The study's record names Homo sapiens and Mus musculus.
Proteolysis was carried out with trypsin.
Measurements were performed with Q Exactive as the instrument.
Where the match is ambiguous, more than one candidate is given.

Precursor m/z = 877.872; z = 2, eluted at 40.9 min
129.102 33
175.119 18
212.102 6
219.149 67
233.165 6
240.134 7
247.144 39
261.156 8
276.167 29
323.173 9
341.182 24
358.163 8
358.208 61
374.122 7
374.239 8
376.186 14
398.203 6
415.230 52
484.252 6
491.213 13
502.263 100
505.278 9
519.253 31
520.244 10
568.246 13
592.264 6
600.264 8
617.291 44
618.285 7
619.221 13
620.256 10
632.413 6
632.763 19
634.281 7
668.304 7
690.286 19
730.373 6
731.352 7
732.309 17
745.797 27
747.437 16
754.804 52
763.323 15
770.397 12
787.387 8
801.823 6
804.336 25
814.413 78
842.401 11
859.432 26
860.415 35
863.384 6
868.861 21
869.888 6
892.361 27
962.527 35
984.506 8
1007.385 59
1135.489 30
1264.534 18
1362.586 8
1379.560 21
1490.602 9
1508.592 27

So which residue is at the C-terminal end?
R, that is, arginine.

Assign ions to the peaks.
* 175.119 = y1
* 219.149 = a2
* 247.144 = b2
* 276.167 = y2
* 374.122 = int(EDE)
* 376.186 = b3
* 491.213 = b4
* 519.253 = y4
* 568.246 = y9^2+
* 592.264 = a5
* 620.256 = b5
* 632.763 = y10^2+
* 634.281 = y5
* 690.286 = y11^2+
* 745.797 = y12-H2O^2+
* 754.804 = y12^2+
* 763.323 = y6
* 804.336 = y13^2+
* 863.384 = b7
* 868.861 = prec-H2O^2+
* 892.361 = y7
* 1007.385 = y8
* 1135.489 = y9
* 1264.534 = y10
* 1379.560 = y11
* 1490.602 = y12-H2O
* 1508.592 = y12

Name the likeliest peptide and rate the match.
FVEDEKDEEDNETR
Certainty: near certain, 99%

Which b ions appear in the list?
b2, b3, b4, b5 and b7.